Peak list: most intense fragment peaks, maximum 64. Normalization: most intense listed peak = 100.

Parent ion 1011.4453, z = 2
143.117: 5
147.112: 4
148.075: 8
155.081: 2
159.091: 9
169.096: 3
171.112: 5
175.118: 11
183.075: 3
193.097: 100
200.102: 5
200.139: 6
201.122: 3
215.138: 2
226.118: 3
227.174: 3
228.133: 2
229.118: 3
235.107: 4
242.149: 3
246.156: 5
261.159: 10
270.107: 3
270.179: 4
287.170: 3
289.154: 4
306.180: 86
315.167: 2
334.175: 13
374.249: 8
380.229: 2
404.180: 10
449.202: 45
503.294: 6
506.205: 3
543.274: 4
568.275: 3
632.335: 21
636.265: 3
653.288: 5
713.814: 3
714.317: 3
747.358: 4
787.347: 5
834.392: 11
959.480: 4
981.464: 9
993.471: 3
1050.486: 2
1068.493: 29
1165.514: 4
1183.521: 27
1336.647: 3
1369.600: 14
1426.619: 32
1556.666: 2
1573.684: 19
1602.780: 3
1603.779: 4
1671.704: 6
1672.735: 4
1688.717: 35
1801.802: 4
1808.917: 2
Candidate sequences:
  [Carbamidomethyl]-YIDFGWDSFSDEEKAR (85%)
Modified residues: carbamidomethylation on the N-terminus | Elemental formula: C91H124N22O31 | Calculated mass: 2020.8803 Da | Precursor mass error: -2.1 ppm | Explained intensity: 81% | Backbone bonds with an ion: 15 of 15 | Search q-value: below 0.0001 | Organism: Phaeodactylum tricornutum | Residues whose order the peaks leave open: none
Fragment annotation:
175.12 → y1 +R
246.16 → y2 +A
374.25 → y3 +K
503.29 → y4 +E
632.34 → y5 +E
747.36 → y6 +D
834.39 → y7 +S
981.46 → y8 +F
1068.49 → y9 +S
1183.52 → y10 +D
1369.60 → y11 +W
1426.62 → y12 +G
713.81 → y12^2+
1573.68 → y13 +F
787.35 → y13^2+
1688.72 → y14 +D
1801.80 → y15 +I
334.18 → b2 +[Carbamidomethyl]-YI
449.20 → b3 +D
653.29 → b5 +FG
1050.49 → y9-18
1165.51 → y10-18
1556.67 → y13-17
193.10 → a1
306.18 → a2
200.14 → internal KA
201.12 → internal ID-28
229.12 → internal ID
235.11 → internal SF
506.21 → internal DFGW
159.09 → W immonium
714.32 → y12^2+ isotope

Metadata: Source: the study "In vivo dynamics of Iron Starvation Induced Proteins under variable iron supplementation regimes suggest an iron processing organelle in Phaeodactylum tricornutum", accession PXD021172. Taxonomy: Phaeodactylum tricornutum. Sample details: material: cells. The enzyme used for digestion was trypsin. Acquired on Q Exactive Plus.